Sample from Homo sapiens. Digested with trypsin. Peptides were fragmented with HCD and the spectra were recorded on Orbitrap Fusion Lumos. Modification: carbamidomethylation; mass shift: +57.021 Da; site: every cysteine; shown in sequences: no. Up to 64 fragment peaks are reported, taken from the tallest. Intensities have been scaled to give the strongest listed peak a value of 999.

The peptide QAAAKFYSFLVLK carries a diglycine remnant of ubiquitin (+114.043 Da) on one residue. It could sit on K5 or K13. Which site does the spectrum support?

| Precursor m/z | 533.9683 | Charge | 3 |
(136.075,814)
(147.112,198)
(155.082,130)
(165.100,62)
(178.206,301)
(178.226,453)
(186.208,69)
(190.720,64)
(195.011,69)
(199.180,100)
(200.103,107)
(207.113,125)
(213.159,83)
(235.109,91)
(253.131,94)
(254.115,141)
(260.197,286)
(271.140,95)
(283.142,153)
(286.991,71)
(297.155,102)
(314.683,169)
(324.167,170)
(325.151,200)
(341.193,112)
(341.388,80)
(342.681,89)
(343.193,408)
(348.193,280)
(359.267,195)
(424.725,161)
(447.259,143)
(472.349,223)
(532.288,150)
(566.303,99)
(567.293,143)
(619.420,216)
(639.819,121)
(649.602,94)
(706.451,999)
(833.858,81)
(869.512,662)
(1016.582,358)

The answer is K5, corresponding to QAAAK(gg)FYSFLVLK. K5 accounts for y6 at 706.451, y7 at 869.512 and y8 at 1016.582, which K13 cannot do.

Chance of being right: 99%
Interpreted peaks: 147.112 y1 +K; 260.197 y2 +L; 359.267 y3 +V; 472.349 y4 +L; 619.420 y5 +F; 706.451 y6 +S; 869.512 y7 +Y; 1016.582 y8 +F; 200.103 b2 +QA; 271.140 b3 +A; 253.131 b3-H2O; 254.115 b3-NH3; 324.167 b4-H2O; 325.151 b4-NH3; 566.303 b5-H2O; 567.293 b5-NH3; 207.113 int(SF-CO); 213.159 int(LV); 235.109 int(SF); 348.193 int(SFL); 447.259 int(SFLV); 532.288 int(AAK(gg)F); 136.075 imm Y